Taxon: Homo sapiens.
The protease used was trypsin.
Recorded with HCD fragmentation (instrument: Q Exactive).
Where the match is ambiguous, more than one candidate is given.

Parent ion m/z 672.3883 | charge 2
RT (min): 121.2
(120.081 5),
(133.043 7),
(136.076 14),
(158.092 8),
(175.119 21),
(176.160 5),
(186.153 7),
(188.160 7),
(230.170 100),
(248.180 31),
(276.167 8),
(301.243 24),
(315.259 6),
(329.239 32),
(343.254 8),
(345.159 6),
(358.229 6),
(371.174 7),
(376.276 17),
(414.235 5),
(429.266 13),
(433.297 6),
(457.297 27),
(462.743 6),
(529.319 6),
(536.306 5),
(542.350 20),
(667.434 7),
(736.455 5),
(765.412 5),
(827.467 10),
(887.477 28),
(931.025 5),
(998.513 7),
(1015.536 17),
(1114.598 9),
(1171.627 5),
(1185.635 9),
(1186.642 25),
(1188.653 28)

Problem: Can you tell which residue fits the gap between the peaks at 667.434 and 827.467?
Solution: Spacing 160.033 -> cysteine (C) with carbamidomethylation, residue mass 160.031.

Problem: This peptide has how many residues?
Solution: 10 residues long.

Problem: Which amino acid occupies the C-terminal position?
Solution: Residue: arginine (R).

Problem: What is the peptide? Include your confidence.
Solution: [TMT6plex]-VQPIC[Carbamidomethyl]LAASR [firm, 99%]

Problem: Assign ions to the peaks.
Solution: 230.170 (intact tag), 329.239 (b1), 887.477 (y8), 457.297 (b2), 301.243 (a1), 175.119 (y1), 1015.536 (y9), 827.467 (b5), 158.092 (y1-NH3), 133.043 (C(cam) immonium), 998.513 (y9-NH3), 371.174 (int. PIC[Carbamidomethyl]), 667.434 (b4), 345.159 (int. C[Carbamidomethyl]LA)

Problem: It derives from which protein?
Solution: Inactive serine protease PAMR1 (PAMR1, Q6UXH9), residues 576 to 585.

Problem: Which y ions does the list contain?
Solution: y1, y8 and y9.

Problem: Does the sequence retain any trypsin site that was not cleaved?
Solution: Missed sites: 0.

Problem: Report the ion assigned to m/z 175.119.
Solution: m/z 175.119 is y1: the last residue (R), charge 1+.